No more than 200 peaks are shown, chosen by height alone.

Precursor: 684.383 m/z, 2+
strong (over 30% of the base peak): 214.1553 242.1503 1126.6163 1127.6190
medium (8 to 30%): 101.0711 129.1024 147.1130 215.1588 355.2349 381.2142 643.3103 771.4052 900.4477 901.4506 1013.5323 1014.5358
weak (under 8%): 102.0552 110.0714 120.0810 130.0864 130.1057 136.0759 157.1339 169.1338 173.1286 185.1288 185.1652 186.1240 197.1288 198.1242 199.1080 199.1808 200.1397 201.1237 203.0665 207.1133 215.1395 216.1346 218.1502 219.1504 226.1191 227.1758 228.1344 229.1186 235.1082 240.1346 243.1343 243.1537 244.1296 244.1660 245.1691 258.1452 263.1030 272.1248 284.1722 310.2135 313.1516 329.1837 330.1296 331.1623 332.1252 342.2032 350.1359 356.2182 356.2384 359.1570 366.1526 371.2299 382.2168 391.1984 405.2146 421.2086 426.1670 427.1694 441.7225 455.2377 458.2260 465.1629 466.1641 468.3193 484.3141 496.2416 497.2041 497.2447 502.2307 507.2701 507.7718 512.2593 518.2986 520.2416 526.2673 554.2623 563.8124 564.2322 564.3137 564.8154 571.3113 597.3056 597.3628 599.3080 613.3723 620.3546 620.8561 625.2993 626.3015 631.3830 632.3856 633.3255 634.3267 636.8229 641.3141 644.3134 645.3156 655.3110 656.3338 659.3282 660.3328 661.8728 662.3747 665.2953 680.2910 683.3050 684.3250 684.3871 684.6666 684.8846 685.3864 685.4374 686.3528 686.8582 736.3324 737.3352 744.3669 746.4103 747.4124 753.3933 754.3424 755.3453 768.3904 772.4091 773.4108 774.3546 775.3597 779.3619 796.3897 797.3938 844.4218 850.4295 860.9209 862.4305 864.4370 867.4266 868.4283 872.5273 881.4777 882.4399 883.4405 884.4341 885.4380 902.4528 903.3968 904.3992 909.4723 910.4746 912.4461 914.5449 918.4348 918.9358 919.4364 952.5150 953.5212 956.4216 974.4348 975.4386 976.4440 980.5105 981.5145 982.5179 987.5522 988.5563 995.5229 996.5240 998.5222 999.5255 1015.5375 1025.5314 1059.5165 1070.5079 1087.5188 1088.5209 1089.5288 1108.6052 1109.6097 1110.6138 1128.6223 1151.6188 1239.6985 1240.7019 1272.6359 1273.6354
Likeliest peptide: unidentified

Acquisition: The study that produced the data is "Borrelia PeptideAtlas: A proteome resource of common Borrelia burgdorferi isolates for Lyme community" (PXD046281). Sample species: Borreliella burgdorferi. Sample conditions: run type: fraction series; strain: B31-5A4; extract: total proteome, high pH reversed-phase fractionation; fraction: fraction 3.